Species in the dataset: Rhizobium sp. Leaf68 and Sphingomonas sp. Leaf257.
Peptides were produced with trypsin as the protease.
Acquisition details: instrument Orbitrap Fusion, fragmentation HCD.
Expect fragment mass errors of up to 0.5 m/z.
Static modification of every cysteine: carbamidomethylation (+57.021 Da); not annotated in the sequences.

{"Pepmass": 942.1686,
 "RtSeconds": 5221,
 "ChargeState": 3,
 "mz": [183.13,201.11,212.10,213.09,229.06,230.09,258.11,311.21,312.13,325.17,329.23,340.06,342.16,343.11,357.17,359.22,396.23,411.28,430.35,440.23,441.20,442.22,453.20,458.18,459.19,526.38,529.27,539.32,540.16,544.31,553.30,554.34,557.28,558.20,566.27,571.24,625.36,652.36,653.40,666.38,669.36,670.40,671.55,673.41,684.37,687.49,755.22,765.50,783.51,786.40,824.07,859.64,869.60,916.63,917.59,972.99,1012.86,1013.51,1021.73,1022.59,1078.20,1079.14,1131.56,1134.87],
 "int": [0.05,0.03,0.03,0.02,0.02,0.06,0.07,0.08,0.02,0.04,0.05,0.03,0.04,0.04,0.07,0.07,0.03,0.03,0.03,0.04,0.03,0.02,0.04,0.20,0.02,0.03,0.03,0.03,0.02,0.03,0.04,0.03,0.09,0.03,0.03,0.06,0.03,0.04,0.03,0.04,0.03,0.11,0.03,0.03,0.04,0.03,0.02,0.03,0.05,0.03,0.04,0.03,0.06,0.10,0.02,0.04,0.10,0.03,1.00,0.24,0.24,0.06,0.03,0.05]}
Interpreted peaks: 183.13 = b2-H2O | 201.11 = b2 | 311.21 = b3-H2O | 329.23 = b3 | 430.35 = y4 | 440.23 = b4-H2O | 458.18 = b4 | 459.19 = b4 M+1 | 539.32 = b5-H2O | 544.31 = y5 | 557.28 = b5 | 558.20 = b5 M+1 | 652.36 = b6-H2O | 670.40 = b6 | 671.55 = b6 M+1 | 673.41 = y6 | 765.50 = b7-H2O | 783.51 = b7 | 786.40 = y7 | 824.07 = y15 2+ | 859.64 = y16 2+ | 916.63 = y17 2+ | 972.99 = y18 2+ | 1012.86 = y19-H2O 2+ or y19-NH3 2+ | 1021.73 = y19 2+ | 1078.20 = y20 2+ | 1131.56 = y10
Leading candidate: VTQEVLLPLNATGDIEGCKLENGVVR [confident, 99%]
Modified residues: only the fixed ones | Chemical formula: C121H206N34O41S | Precursor mass error: +1.4 ppm | Bond coverage: 15 of 25 | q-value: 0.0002 | Measured neutral mass: 2823.484 Da